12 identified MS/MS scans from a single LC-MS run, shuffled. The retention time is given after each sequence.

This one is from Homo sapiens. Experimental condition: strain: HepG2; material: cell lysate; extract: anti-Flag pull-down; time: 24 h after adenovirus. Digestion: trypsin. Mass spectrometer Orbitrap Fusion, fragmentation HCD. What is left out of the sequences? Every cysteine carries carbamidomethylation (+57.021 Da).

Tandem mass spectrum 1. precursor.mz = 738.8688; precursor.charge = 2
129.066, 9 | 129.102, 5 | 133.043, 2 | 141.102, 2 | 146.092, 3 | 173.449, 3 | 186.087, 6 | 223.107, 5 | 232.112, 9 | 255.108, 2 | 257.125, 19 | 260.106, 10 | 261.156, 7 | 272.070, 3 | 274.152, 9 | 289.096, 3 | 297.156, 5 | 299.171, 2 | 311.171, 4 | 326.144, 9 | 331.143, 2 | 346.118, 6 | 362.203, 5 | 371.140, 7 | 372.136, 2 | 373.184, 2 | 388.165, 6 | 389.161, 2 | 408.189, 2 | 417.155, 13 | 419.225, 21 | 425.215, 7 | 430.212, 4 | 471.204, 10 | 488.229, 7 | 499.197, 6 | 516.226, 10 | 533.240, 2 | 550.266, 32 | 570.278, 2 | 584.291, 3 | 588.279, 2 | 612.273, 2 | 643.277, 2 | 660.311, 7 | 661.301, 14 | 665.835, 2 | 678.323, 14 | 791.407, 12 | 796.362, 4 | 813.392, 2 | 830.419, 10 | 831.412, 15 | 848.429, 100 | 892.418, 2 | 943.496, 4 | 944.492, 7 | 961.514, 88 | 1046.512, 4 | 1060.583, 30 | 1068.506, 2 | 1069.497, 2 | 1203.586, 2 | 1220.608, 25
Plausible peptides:
1. AGQCVIGLQMGTNK, 99%
Labelled peaks: 848.429 (y8+); 961.514 (y9+); 550.266 (y5+); 1060.583 (y10+); 1220.608 (y11+); 419.225 (y4+); 257.125 (b3+); 678.323 (y6+); 661.301 (y6-NH3+); 417.155 (b4+); 791.407 (y7+); 830.419 (y8-H2O+); 260.106 (CV internal); 516.226 (b5+); 232.112 (CV-CO internal); 129.066 (b2+); 261.156 (y2+); 660.311 (y6-H2O+); 944.492 (y9-NH3+); 488.229 (a5+); 499.197 (b5-NH3+); 186.087 (GQ internal); 388.165 (QCV internal); 346.118 (GQC internal); 129.102 (y1-H2O+); 362.203 (y3+); 943.496 (y9-H2O+); 430.212 (CVIG internal); 289.096 (QC internal); 299.171 (GLQ internal); 1203.586 (y11-NH3+); 533.240 (y5-NH3+); 665.835 (y12-H2O++); 389.161 (a4+); 133.043 (imm(C(cam)))
Eluted at 67.6 min

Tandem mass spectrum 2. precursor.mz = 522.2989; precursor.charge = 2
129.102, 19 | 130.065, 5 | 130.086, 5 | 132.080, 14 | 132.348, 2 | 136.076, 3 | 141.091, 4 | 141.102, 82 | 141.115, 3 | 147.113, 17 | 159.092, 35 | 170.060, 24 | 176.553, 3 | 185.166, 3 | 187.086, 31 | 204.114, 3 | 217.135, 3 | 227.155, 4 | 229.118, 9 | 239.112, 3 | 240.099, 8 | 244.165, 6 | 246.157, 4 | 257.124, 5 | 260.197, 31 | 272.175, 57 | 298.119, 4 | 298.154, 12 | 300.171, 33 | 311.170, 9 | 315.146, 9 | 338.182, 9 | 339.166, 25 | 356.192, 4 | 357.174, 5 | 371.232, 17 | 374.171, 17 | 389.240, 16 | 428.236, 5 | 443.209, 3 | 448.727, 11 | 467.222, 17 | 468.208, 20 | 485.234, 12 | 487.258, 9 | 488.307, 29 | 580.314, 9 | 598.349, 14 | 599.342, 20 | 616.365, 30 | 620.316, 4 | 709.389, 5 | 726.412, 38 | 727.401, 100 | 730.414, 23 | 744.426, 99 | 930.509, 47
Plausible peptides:
1. LWQQVELK, 99%
Labelled peaks: 727.401 (y6-NH3+); 744.426 (y6+); 272.175 (a2+); 930.509 (y7+); 726.412 (y6-H2O+); 159.092 (imm(W)); 300.171 (b2+); 260.197 (y2+); 616.365 (y5+); 488.307 (y4+); 339.166 (QVE-H2O internal); 599.342 (y5-NH3+); 129.102 (y1-H2O+); 147.113 (y1+); 371.232 (y3-H2O+); 389.240 (y3+); 598.349 (y5-H2O+); 485.234 (QQVE internal); 315.146 (WQ internal); 229.118 (VE internal); 130.086 (y1-NH3+); 428.236 (b3+); 257.124 (QQ internal); 357.174 (QVE internal); 356.192 (QQV internal)
Eluted at 70.0 min

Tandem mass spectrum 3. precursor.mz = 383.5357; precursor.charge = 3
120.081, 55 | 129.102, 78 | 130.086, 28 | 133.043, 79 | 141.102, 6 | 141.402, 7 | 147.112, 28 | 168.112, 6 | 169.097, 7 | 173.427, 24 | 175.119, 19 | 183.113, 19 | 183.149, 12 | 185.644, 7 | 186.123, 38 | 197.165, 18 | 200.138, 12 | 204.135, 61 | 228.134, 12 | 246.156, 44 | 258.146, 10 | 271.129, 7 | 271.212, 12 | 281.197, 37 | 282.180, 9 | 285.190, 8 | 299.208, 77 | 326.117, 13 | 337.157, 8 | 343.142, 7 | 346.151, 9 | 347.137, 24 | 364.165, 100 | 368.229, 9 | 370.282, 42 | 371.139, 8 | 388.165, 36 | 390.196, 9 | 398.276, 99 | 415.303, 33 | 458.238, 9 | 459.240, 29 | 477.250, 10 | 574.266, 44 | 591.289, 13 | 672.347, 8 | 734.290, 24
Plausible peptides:
1. KGIVCNLCGK, 99%
Labelled peaks: 364.165 (y3+); 398.276 (b4+); 133.043 (imm(C(cam))); 129.102 (y1-H2O+); 299.208 (b3+); 204.135 (y2+); 574.266 (y5-NH3+); 370.282 (a4+); 186.123 (b2+); 281.197 (b3-H2O+); 388.165 (CNL internal); 459.240 (y4-H2O+); 130.086 (y1-NH3+); 147.112 (y1+); 734.290 (y6-NH3+); 347.137 (y3-NH3+); 591.289 (y5+); 271.212 (a3+); 228.134 (NL internal); 200.138 (NL-CO internal); 477.250 (y4+); 346.151 (y3-H2O+); 282.180 (b3-NH3+); 672.347 (b6+); 169.097 (b2-NH3+); 168.112 (b2-H2O+); 141.102 (b3-H2O++)
Eluted at 37.8 min

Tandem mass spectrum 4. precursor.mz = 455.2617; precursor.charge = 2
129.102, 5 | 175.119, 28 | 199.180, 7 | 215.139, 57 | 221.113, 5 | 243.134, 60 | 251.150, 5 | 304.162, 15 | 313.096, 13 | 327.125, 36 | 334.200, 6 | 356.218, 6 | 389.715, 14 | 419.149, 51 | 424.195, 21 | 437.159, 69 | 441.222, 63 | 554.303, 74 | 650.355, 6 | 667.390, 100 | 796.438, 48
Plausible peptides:
1. LELLHER, 99%
Labelled peaks: 667.390 (y5+); 554.303 (y4+); 441.222 (y3+); 243.134 (b2+); 215.139 (a2+); 796.438 (y6+); 175.119 (y1+); 424.195 (y3-NH3+); 304.162 (y2+); 389.715 (y6-H2O++); 356.218 (b3+); 650.355 (y5-NH3+); 334.200 (y5++); 251.150 (LH internal)
Eluted at 45.0 min

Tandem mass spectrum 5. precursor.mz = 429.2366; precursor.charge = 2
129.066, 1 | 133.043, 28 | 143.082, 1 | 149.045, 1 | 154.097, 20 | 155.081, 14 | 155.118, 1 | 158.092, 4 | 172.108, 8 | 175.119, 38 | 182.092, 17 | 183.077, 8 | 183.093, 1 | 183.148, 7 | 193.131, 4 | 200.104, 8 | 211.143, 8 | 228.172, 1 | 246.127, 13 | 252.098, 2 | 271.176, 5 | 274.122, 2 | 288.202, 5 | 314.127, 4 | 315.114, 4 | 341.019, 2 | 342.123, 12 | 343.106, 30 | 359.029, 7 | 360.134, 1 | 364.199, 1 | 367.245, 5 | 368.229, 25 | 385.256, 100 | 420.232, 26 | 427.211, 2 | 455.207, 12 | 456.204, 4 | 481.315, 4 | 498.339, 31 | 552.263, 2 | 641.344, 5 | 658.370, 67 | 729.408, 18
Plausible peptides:
1. QACLPLR, 99%
Labelled peaks: 385.256 (y3+); 658.370 (y5+); 175.119 (y1+); 498.339 (y4+); 343.106 (b3-NH3+); 133.043 (imm(C(cam))); 420.232 (p-H2O++); 368.229 (y3-NH3+); 729.408 (y6+); 182.092 (b2-H2O+); 246.127 (CL-CO internal); 342.123 (b3-H2O+); 455.207 (b4-H2O+); 183.077 (b2-NH3+); 211.143 (LP internal); 200.104 (b2+); 172.108 (a2+); 183.148 (LP-CO internal); 288.202 (y2+); 641.344 (y5-NH3+); 367.245 (y3-H2O+); 271.176 (y2-NH3+); 158.092 (y1-NH3+); 481.315 (y4-NH3+); 552.263 (b5-H2O+); 274.122 (CL internal); 360.134 (b3+)
Eluted at 47.6 min

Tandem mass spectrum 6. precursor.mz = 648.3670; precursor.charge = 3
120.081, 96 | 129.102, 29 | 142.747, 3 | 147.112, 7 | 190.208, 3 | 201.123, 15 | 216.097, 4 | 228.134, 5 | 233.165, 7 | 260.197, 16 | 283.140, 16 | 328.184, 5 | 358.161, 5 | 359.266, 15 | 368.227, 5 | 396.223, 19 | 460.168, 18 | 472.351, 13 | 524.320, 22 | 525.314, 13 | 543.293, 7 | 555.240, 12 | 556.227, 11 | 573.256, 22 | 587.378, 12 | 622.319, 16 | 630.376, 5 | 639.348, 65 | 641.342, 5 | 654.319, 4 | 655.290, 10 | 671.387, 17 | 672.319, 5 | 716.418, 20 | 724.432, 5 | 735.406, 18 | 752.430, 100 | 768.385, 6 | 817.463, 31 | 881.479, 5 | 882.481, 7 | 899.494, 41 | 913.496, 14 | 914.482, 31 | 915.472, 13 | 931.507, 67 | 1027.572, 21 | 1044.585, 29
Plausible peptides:
1. DLKPANLFINTEDLVLK, 99%
Labelled peaks: 752.430 (b7+); 120.081 (imm(F)); 931.507 (y8+); 639.348 (b6+); 899.494 (b8+); 817.463 (y7+); 914.482 (y8-NH3+); 129.102 (y1-H2O+); 1044.585 (y9+); 1027.572 (y9-NH3+); 716.418 (y6+); 396.223 (PANL internal); 735.406 (b7-NH3+); 460.168 (NTED internal); 260.197 (y2+); 283.140 (PAN internal); 622.319 (b6-NH3+); 359.266 (y3+); 201.123 (a2+); 913.496 (y8-H2O+); 472.351 (y4+); 587.378 (y5+); 882.481 (b8-NH3+); 543.293 (PANLF internal); 147.112 (y1+); 881.479 (b8-H2O+); 358.161 (EDL internal); 724.432 (a7+); 328.184 (DLV internal); 228.134 (NL internal); 216.097 (NT internal)
Eluted at 123.0 min

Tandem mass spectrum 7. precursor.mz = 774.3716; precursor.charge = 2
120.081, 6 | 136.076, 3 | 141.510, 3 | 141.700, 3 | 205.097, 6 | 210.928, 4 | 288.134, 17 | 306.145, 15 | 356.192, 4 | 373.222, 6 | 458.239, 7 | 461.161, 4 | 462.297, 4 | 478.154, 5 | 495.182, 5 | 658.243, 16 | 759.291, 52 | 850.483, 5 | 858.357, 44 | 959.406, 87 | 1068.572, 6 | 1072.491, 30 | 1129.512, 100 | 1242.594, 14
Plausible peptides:
1. FGTLGLTVTYCCR, 99%
Labelled peaks: 1129.512 (y9+); 959.406 (y7+); 759.291 (y5+); 858.357 (y6+); 1072.491 (y8+); 288.134 (b3-H2O+); 658.243 (y4+); 306.145 (b3+); 1242.594 (y10+); 458.239 (b5-H2O+); 120.081 (imm(F)); 205.097 (b2+); 495.182 (y3+); 478.154 (y3-NH3+); 136.076 (imm(Y))
Eluted at 92.3 min

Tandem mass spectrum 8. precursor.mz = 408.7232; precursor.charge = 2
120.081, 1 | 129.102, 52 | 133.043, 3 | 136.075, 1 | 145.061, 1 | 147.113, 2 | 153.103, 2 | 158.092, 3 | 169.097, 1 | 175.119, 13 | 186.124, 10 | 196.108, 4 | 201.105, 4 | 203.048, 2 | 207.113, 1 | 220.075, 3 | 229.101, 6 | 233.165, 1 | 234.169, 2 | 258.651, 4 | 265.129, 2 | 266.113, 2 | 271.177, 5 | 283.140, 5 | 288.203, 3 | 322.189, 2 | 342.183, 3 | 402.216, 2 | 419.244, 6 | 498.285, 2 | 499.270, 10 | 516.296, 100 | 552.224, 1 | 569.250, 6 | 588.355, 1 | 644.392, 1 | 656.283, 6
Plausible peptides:
1. DGKPMLR, 99%
Labelled peaks: 516.296 (y4+); 175.119 (y1+); 499.270 (y4-NH3+); 186.124 (GK internal); 419.244 (y3+); 229.101 (PM internal); 283.140 (b3-H2O+); 271.177 (y2-NH3+); 201.105 (PM-CO internal); 258.651 (y4++); 288.203 (y2+); 342.183 (PML internal); 158.092 (y1-NH3+); 402.216 (y3-NH3+); 265.129 (b5++); 498.285 (y4-H2O+); 644.392 (y5+); 145.061 (a2+)
Eluted at 29.1 min

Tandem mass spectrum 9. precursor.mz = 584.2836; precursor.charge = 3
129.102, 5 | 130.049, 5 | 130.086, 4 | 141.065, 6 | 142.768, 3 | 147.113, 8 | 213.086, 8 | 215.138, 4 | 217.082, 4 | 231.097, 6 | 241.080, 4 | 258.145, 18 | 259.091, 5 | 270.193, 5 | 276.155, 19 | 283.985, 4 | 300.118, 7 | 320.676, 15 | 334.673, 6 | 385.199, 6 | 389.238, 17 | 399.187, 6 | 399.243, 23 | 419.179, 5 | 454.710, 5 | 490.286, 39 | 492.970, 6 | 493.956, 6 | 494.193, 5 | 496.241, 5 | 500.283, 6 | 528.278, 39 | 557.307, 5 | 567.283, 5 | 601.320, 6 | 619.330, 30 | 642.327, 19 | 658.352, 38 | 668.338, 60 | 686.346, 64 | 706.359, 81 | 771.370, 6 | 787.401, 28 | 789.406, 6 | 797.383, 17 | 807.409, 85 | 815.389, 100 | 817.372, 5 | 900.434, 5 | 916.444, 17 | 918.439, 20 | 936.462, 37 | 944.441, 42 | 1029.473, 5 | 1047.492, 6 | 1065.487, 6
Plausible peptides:
1. RLEEGTEETSETLEK, 99%
Labelled peaks: 815.389 (b7+); 807.409 (y7+); 706.359 (y6+); 686.346 (b6+); 668.338 (b6-H2O+); 490.286 (y4+); 528.278 (b4+); 658.352 (a6+); 619.330 (y5+); 918.439 (y8-H2O+); 276.155 (y2+); 258.145 (y2-H2O+); 797.383 (b7-H2O+); 389.238 (y3+); 147.113 (y1+); 213.086 (TE-H2O internal); 601.320 (y5-H2O+); 500.283 (a4+); 789.406 (y7-H2O+); 334.673 (b6-H2O++); 1047.492 (y9-H2O+); 1065.487 (y9+); 231.097 (TE internal); 419.179 (TSET internal); 259.091 (EE internal); 567.283 (b5-H2O+); 270.193 (b2+); 129.102 (y1-H2O+); 241.080 (EE-H2O internal); 217.082 (SE internal); 215.138 (TL internal); 130.086 (y1-NH3+)
Eluted at 39.0 min

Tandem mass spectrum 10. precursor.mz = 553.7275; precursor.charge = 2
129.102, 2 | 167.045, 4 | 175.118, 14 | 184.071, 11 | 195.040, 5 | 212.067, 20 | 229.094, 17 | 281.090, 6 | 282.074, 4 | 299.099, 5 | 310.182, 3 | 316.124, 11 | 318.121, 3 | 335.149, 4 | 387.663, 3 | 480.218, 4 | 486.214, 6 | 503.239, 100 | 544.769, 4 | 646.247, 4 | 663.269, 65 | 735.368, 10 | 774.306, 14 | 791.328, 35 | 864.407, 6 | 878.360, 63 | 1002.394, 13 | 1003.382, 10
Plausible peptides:
1. NNSQCPACR, 99%
Labelled peaks: 503.239 (y4+); 663.269 (y5+); 878.360 (y7+); 791.328 (y6+); 212.067 (b2-NH3+); 229.094 (b2+); 175.118 (y1+); 774.306 (y6-NH3+); 316.124 (b3+); 486.214 (y4-NH3+); 299.099 (b3-NH3+); 335.149 (y2+); 646.247 (y5-NH3+); 318.121 (y2-NH3+)
Eluted at 24.5 min

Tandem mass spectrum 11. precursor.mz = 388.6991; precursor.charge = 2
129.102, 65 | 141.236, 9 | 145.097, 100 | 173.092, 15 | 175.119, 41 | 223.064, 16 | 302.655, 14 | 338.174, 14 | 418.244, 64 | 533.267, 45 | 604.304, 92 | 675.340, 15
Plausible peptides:
1. TAADKDR, 99%
Labelled peaks: 145.097 (a2+); 604.304 (y5+); 418.244 (y3+); 533.267 (y4+); 175.119 (y1+); 675.340 (y6+); 173.092 (b2+); 302.655 (y5++); 338.174 (y6++)
Eluted at 23.6 min

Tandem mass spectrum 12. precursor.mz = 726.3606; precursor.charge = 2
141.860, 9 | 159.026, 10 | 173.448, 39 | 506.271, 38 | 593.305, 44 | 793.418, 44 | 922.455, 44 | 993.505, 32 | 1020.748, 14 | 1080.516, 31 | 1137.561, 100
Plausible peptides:
1. VSQGSAESLSPSFR, 99%
Labelled peaks: 1137.561 (y11+); 922.455 (y8+); 793.418 (y7+); 593.305 (y5+); 506.271 (y4+); 993.505 (y9+); 1080.516 (y10+)
Eluted at 58.4 min